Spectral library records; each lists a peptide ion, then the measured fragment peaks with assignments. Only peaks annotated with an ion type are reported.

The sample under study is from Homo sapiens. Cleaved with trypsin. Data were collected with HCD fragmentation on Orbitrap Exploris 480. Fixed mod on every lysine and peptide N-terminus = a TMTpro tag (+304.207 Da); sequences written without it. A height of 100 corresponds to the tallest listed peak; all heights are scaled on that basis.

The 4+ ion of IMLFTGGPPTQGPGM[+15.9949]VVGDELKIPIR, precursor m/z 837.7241
m/z = 120.081 | rel_int = 84 | label = Imm-F
m/z = 155.082 | rel_int = 23 | label = internal GP
m/z = 175.119 | rel_int = 26 | label = y1
m/z = 212.103 | rel_int = 11 | label = internal GGP
m/z = 216.098 | rel_int = 11 | label = internal TGG
m/z = 278.150 | rel_int = 20 | label = internal PPT-H2O
m/z = 296.161 | rel_int = 13 | label = internal PPT
m/z = 305.215 | rel_int = 16 | label = cleaved tag
m/z = 385.256 | rel_int = 43 | label = y3
m/z = 390.304 | rel_int = 19 | label = a1
m/z = 418.299 | rel_int = 58 | label = b1
m/z = 424.220 | rel_int = 16 | label = internal PPTQ
m/z = 498.340 | rel_int = 13 | label = y4
m/z = 549.339 | rel_int = 76 | label = b2
m/z = 586.888 | rel_int = 18 | label = y7++
m/z = 634.429 | rel_int = 10 | label = a3
m/z = 662.424 | rel_int = 100 | label = b3
m/z = 672.912 | rel_int = 12 | label = y9++
m/z = 722.447 | rel_int = 17 | label = y10++
m/z = 771.981 | rel_int = 14 | label = y11++
m/z = 781.498 | rel_int = 10 | label = a4
m/z = 809.492 | rel_int = 47 | label = b4
m/z = 910.540 | rel_int = 15 | label = b5
m/z = 919.047 | rel_int = 22 | label = y15-CH4SO++
m/z = 951.047 | rel_int = 9 | label = y15++
m/z = 967.561 | rel_int = 20 | label = b6
m/z = 1024.582 | rel_int = 72 | label = b7
m/z = 1172.771 | rel_int = 16 | label = y7
m/z = 1344.819 | rel_int = 39 | label = y9
m/z = 1443.887 | rel_int = 25 | label = y10
m/z = 1542.958 | rel_int = 10 | label = y11
Probability: 99%